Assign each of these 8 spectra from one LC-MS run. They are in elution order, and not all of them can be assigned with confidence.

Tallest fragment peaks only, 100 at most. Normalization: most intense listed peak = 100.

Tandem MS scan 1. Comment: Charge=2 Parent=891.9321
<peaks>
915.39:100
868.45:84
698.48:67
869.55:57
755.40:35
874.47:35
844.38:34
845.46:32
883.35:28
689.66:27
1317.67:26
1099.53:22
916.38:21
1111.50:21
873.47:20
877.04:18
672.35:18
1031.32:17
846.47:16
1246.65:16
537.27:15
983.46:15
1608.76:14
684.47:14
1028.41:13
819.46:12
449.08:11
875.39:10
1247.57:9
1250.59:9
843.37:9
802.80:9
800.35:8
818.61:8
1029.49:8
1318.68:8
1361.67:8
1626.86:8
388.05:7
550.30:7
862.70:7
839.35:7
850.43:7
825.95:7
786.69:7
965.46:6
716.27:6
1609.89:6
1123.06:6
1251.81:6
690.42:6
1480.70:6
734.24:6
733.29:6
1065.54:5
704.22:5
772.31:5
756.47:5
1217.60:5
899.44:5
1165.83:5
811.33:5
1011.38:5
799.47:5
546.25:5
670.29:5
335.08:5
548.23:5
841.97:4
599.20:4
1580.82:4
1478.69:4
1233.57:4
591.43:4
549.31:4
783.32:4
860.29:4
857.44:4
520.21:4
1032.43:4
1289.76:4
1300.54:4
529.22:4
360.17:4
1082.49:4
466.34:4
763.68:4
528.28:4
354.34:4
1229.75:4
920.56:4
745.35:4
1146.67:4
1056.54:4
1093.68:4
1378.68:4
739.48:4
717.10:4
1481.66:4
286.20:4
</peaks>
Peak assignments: 466.34 = y3 +YQR, 537.27 = y4 +A, 684.47 = y5 +F, 755.40 = y6 +A, 868.45 = y7 +I, 983.46 = y8 +D, 1111.50 = y9 +Q, 698.48 = y11^2 +QR, 672.35 = b5, 800.35 = b6 +Q, 915.39 = b7 +D, 1028.41 = b8 +I, 1099.53 = b9 +A, 1246.65 = b10 +F, 1317.67 = b11 +A, 1480.70 = b12 +Y, 1608.76 = b13 +Q, 286.20 = y2-17, 520.21 = y4-17, 850.43 = y7-18, 965.46 = y8-18, 1250.59 = y10-17, 1378.68 = y11-17, 783.32 = b6-17, 1011.38 = b8-17, 1082.49 = b9-17, 1300.54 = b11-17, 360.17 = a3, 772.31 = a6, 756.47 = y6+i, 869.55 = y7+i, 916.38 = b7+i, 1029.49 = b8+i, 1247.57 = b10+i, 1318.68 = b11+i, 1481.66 = b12+i, 1609.89 = b13+i
Putative IDs:
  [Carbamidomethyl]-SNEQRQDIAFAYQR (confidence 0.70)

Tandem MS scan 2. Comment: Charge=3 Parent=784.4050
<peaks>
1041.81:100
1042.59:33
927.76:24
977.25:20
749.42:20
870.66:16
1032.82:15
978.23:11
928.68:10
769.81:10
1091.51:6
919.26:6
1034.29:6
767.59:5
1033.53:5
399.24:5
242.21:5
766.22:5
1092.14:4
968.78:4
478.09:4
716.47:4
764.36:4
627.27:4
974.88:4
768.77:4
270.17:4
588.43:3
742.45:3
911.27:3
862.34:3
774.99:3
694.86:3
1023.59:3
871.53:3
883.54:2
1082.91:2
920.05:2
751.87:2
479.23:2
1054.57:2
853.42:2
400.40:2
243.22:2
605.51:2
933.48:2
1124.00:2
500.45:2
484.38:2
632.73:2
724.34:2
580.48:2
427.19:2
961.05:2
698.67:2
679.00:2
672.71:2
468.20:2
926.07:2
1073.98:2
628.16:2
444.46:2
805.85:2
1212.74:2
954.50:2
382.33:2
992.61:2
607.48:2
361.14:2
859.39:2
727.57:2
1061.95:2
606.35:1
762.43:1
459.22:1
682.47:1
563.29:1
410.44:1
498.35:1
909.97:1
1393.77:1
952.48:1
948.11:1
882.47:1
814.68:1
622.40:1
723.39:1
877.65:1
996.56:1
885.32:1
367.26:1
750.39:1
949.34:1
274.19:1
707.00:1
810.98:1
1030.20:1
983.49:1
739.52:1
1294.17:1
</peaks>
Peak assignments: 588.43 = y5, 716.47 = y6 +Q, 853.42 = y7 +H, 870.66 = y15^2, 927.76 = y16^2 +N, 977.25 = y17^2 +V, 1041.81 = y18^2 +E, 694.86 = y18^3, 270.17 = b2 +[Carbamidomethyl]-LV, 399.24 = b3 +E, 242.21 = a2, 1032.82 = y18-18^2 or y18-17^2
Putative IDs:
  [Carbamidomethyl]-LVEVNGENVEKETHQQVVSR (confidence 0.85)
Mods: carbamidomethylation on the N-terminus; Elemental formula: C98H163N31O36; Share of listed intensity explained: 43%; Bonds covered: 7 of 19

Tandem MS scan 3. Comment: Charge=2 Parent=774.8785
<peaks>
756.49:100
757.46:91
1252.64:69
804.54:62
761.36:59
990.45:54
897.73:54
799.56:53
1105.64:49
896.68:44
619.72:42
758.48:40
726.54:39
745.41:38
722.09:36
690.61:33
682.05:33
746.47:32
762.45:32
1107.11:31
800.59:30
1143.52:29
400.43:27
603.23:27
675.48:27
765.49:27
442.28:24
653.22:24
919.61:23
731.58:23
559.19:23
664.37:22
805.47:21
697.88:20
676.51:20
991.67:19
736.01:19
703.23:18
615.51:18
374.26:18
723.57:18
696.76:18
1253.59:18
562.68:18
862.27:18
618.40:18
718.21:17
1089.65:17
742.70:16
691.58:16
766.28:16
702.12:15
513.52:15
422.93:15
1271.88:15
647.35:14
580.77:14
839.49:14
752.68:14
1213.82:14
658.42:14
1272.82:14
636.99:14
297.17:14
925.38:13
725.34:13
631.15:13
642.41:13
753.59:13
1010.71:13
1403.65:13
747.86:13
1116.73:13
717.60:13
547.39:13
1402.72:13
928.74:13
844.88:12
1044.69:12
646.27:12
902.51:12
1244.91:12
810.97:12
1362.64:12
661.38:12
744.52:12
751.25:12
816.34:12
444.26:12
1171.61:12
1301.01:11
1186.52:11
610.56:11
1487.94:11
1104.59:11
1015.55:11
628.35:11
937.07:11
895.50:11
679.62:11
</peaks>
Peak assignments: 675.48 = y6, 804.54 = y7 +E, 919.61 = y8 +D, 990.45 = y9 +A, 1105.64 = y10 +D, 1252.64 = y11 +F, 726.54 = y13^2 +AQ, 297.17 = b3 +PAQ, 444.26 = b4 +F, 559.19 = b5 +D, 745.41 = b7 +AD, 1143.52 = b10 +ELR, 1402.72 = b13 +GAM, 658.42 = y6-17, 902.51 = y8-17, 805.47 = y7+i, 1253.59 = y11+i, 1403.65 = b13+i
Putative IDs:
  PAQFDADELRGAMK (confidence 0.99)
Mods: none; Elemental formula: C66H105N19O22S; Share of listed intensity explained: 23%; Bonds covered: 9 of 13

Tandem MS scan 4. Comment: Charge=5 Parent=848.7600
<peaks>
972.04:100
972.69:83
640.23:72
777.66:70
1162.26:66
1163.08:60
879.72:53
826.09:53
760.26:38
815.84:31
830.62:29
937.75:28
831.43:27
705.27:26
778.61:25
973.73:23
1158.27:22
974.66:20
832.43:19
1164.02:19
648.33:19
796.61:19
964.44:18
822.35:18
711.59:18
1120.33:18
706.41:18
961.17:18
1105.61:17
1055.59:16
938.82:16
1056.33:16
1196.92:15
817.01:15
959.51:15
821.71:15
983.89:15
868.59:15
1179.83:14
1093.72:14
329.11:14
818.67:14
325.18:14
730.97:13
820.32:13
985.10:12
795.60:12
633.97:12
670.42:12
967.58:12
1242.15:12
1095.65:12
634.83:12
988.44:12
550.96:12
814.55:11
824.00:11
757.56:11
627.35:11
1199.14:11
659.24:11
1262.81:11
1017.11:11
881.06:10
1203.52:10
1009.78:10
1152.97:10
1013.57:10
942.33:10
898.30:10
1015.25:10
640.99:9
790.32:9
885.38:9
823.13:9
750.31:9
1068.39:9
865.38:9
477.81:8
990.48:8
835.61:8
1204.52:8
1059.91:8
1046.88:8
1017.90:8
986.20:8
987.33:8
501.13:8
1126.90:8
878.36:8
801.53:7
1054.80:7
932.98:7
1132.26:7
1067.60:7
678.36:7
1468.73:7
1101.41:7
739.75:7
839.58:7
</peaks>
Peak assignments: 648.33 = y5, 705.27 = y6 +G, 865.38 = y7 +C[Carbamidomethyl], 964.44 = y8 +V, 879.72 = y15^2, 1017.11 = y17^2 +DC[Carbamidomethyl], 678.36 = y17^3, 826.09 = b6, 1203.52 = b9 +DFD, 932.98 = b14^2, 990.48 = b15^2 +D, 1162.26 = b18^2 +EVD, 1242.15 = b19^2 +C[Carbamidomethyl], 329.11 = a2, 1204.52 = b9+i
Putative IDs:
  [Carbamidomethyl]-LWHC[Carbamidomethyl]DGDFDC[Carbamidomethyl]EDRTDEVDC[Carbamidomethyl]PAKRPEDVC[Carbamidomethyl]GPTQFR (confidence 0.25)
  LWH[Carbamidomethyl]C[Carbamidomethyl]DGDFDC[Carbamidomethyl]EDRTDEVDC[Carbamidomethyl]PAKRPEDVC[Carbamidomethyl]GPTQFR (confidence 0.15)
  LWHC[Carbamidomethyl]DGDFD[Carbamidomethyl]C[Carbamidomethyl]EDRTDEVDC[Carbamidomethyl]PAKRPEDVC[Carbamidomethyl]GPTQFR (confidence 0.10)
  LWHC[Carbamidomethyl]D[Carbamidomethyl]GDFDC[Carbamidomethyl]EDRTDEVDC[Carbamidomethyl]PAKRPEDVC[Carbamidomethyl]GPTQFR (confidence 0.05)
Positional isomers that this scan does not fully resolve.

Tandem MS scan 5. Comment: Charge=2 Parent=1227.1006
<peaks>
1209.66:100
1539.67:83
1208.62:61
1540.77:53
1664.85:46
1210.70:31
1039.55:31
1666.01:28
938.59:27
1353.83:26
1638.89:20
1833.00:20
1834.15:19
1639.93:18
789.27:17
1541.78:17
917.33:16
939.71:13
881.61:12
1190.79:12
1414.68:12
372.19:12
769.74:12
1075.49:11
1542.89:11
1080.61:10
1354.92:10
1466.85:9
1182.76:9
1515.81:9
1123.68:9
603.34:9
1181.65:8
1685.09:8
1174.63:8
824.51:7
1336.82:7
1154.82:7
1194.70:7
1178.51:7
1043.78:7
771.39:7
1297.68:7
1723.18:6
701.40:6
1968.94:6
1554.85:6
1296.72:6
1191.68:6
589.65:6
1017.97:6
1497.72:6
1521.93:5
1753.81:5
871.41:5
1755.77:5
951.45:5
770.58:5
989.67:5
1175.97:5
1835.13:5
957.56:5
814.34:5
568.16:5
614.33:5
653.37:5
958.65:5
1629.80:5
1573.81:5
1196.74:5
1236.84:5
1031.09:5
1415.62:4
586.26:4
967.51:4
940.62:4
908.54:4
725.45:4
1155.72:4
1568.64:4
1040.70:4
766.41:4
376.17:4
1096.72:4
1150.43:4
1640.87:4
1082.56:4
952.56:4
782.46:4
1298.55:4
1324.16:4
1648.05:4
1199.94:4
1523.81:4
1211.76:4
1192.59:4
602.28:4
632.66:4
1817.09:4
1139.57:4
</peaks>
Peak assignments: 372.19 = y3 +PQK, 824.51 = y8, 881.61 = y9 +G, 938.59 = y10 +G, 1039.55 = y11 +T, 1353.83 = y13 +QW, 1466.85 = y14 +L, 1664.85 = y16 +PT, 1833.00 = y18 +PA, 917.33 = y18^2, 1075.49 = y22^2, 376.17 = b3 +[Carbamidomethyl]-C[Carbamidomethyl]SA, 789.27 = b8, 1414.68 = b13, 1515.81 = b14 +T, 1629.80 = b16 +GG, 1968.94 = b20, 653.37 = y6-17, 1208.62 = y12-17, 1336.82 = y13-17, 603.34 = b6-18, 771.39 = b8-18, 1082.56 = b11-18, 1497.72 = b14-18, 1554.85 = b15-18, 939.71 = y10+i, 1040.70 = y11+i, 1354.92 = y13+i, 1415.62 = b13+i, 1666.01 = y16+i, 1834.15 = y18+i
Putative IDs:
  [Carbamidomethyl]-C[Carbamidomethyl]SATGSPAPTLQWTGGPGGQIPQK (confidence 0.70)

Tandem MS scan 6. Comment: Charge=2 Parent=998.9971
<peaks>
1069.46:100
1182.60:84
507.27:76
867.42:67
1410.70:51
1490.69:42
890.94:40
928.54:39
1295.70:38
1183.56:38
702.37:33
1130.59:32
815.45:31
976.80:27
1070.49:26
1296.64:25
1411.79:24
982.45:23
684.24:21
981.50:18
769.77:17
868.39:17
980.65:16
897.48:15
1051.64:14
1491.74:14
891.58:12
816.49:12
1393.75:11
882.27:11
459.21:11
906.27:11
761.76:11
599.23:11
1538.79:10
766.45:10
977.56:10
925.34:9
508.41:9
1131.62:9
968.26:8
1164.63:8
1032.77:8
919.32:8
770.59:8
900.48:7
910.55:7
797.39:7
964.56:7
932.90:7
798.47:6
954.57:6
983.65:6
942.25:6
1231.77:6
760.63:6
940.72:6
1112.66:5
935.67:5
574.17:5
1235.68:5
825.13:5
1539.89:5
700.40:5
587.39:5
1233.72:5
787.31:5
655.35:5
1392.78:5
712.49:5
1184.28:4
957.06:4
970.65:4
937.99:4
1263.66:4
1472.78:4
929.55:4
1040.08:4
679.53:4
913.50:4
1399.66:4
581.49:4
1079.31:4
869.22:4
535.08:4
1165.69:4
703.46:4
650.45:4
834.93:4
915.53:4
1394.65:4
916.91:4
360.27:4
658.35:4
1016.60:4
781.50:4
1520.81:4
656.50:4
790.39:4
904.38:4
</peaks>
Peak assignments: nothing assigned
Putative IDs: unassigned

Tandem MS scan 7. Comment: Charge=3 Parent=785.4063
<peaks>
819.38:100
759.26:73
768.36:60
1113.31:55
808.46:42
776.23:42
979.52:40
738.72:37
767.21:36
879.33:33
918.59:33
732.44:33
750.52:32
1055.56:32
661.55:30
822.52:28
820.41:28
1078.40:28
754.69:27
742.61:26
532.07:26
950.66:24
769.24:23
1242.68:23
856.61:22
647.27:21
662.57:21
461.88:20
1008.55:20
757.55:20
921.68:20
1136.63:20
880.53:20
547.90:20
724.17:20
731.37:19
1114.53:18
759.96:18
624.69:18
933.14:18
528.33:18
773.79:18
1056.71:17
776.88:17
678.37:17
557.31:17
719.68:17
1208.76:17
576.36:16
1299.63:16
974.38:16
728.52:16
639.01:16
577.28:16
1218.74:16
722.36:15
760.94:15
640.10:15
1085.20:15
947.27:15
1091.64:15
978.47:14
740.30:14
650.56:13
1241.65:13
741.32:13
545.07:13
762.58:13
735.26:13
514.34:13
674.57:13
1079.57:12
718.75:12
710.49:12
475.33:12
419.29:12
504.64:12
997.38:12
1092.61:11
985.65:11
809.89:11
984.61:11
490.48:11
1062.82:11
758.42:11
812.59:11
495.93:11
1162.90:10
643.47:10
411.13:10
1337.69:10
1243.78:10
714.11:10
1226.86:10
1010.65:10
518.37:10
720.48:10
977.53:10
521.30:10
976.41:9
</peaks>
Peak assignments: 419.29 = y3 +SK[Carbamidomethyl]K, 661.55 = y5 +EI, 808.46 = y6 +F, 879.33 = y7 +A, 1008.55 = y8 +E, 1136.63 = y9 +Q, 1299.63 = y10 +Y, 650.56 = y10^2, 921.68 = y15^2, 1085.20 = y18^2 +IVD, 1113.31 = y19^2 +G, 728.52 = b7, 984.61 = b9 +QQ, 1055.56 = b10 +A, 528.33 = b10^2, 1218.74 = b11 +Y, 738.72 = b13^2 +QE, 773.79 = b14^2 +A, 1056.71 = b10+i
Putative IDs:
  KGIVDQSQQAYQEAFEISK[Carbamidomethyl]K (confidence 0.55)
  KGIVDQSQQAYQEAFE[Carbamidomethyl]ISKK (confidence 0.15)
  KGIVDQSQQAYQEAFEISKK[Carbamidomethyl] (confidence 0.05)
Positional isomers that this scan does not fully resolve.

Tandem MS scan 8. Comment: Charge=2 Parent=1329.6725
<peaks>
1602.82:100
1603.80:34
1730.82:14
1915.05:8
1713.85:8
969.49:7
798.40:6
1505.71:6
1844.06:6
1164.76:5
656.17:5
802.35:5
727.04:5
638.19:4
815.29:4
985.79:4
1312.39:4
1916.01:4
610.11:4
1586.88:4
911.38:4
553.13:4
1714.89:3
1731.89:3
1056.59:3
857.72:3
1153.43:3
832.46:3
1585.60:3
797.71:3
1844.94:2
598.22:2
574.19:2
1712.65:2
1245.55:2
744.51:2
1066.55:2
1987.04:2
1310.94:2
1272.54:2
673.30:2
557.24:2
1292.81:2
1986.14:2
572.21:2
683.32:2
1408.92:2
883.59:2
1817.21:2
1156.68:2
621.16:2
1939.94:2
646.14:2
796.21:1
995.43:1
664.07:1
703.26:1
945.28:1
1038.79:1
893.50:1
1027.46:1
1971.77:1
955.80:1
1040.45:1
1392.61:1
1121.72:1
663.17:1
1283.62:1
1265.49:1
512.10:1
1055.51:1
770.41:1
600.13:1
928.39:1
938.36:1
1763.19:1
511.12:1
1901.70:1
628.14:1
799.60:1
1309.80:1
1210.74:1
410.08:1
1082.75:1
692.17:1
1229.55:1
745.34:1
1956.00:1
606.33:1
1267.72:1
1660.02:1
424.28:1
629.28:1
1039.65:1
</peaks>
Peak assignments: 832.46 = y7, 969.49 = y8 +H, 1505.71 = y13, 1602.82 = y14 +P, 1730.82 = y15 +Q, 1844.06 = y16 +L, 1915.05 = y17 +A, 1164.76 = y21^2, 574.19 = b5, 1056.59 = b10, 1153.43 = b11 +P, 1713.85 = y15-17, 656.17 = b6-17, 798.40 = b8-17, 911.38 = b9-17, 799.60 = b8-17+i, 1603.80 = y14+i, 1714.89 = y15-17+i, 1731.89 = y15+i, 1844.94 = y16+i, 1916.01 = y17+i
Putative IDs:
  [Carbamidomethyl]-GTDNEVAALQPPVVQLHEGNPYPR (confidence 0.50)
  GTD[Carbamidomethyl]NEVAALQPPVVQLHEGNPYPR (confidence 0.20)
Positional isomers that this scan does not fully resolve.

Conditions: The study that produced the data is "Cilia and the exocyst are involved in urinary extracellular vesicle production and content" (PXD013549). The biological material was derived from Canis lupus familiaris. Proteins were cut into peptides with trypsin. Recorded on LTQ Orbitrap Elite. Fragment masses are of low resolution, good to about 0.5 m/z.